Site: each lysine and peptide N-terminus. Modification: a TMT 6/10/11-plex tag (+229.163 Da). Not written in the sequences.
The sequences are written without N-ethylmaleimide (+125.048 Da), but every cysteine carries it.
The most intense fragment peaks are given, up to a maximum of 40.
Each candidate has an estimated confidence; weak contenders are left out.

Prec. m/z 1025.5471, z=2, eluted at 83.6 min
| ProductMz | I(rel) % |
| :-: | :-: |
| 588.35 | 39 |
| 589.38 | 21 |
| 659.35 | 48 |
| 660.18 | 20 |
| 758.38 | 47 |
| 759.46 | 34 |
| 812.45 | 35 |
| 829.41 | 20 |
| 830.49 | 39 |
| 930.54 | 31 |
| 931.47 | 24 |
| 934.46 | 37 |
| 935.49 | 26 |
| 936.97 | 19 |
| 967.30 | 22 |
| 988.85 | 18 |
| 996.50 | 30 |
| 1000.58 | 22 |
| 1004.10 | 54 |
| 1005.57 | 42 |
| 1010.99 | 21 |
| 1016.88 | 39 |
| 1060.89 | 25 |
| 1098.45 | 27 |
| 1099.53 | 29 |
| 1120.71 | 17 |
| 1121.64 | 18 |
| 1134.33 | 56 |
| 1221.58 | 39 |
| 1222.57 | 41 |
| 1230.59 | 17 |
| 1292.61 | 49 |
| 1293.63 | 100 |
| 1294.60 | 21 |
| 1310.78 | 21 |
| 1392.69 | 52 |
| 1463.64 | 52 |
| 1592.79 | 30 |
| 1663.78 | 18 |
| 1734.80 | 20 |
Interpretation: SAAEAVATSVLTQMASQR, probable
Modified residues: only the fixed ones | Formula: C82[13C]4H149N24[15N]O30S | Calculated mass: 2049.0727 Da | Mass error: +3.4 ppm | Explained intensity: 35% | Bonds covered: 6 of 17 | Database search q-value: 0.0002 | Source protein: Cyclic AMP-dependent transcription factor ATF-7 (Atf7, Q3TZR9) | Protein positions: 444-461 | Protein's organism: Mus musculus | Order not fixed by the main ion series: S1-E4, S9-V10, L11-R18
Annotated peaks: [(588.35, "b4"), (659.35, "b5"), (660.18, "b5+i"), (758.38, "b6"), (829.41, "b7"), (930.54, "b8"), (934.46, "y8"), (935.49, "y8+i"), (1016.88, "parent-18(2+)"), (1098.45, "b10-18"), (1099.53, "b10-17"), (1120.71, "y10"), (1221.58, "y11"), (1292.61, "y12")]

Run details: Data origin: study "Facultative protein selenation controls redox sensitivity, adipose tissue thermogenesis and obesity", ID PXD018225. Sample source (organism): Mus musculus. The study developed a mass spectrometric method to detect selenium incorporated into proteins in place of sulfur, focusing on thermogenic adipose tissue in mice. It examined facultative selenocysteine incorporation at cysteine sites such as UCP1 C253 and the effect of dietary selenium supplementation. The proteins had been digested by trypsin. Measured on LTQ Orbitrap Velos (CID). Fragment tolerance: 0.5 m/z.